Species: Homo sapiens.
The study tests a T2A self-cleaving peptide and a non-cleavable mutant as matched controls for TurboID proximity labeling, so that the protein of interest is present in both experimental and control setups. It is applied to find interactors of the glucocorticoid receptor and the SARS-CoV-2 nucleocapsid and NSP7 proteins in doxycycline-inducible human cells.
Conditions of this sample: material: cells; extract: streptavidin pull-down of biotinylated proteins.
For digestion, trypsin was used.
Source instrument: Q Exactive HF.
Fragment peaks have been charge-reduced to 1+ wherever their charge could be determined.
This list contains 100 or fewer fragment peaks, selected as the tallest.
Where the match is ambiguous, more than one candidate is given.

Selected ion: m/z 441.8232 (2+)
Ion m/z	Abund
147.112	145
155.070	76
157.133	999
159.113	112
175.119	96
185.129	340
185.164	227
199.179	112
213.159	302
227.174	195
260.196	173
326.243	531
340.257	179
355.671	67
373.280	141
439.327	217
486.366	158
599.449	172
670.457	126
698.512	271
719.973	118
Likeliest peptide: AIVILLLK 99%
Molecular formula: C44H83N9O9 | Precursor error: +0.5 ppm | Bond coverage: 6 of 7 | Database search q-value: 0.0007 | Source protein: ER lumen protein-retaining receptor 2 (KDELR2, P33947) | Residues: 15-22 | Precursor neutral mass: 881.632 Da | Termini: one end was not made by the enzyme | Order not fixed by the main ion series: A1-I2
Assigned peaks:
147.112  y1
157.133  a2
185.129  b2
185.164  int. IV-CO
199.179  int. IL-CO
213.159  int. IV
227.174  int. IL
260.196  y2
326.243  int. IVI
340.257  int. ILL
373.280  y3
439.327  int. IVIL
486.366  y4
599.449  y5
698.512  y6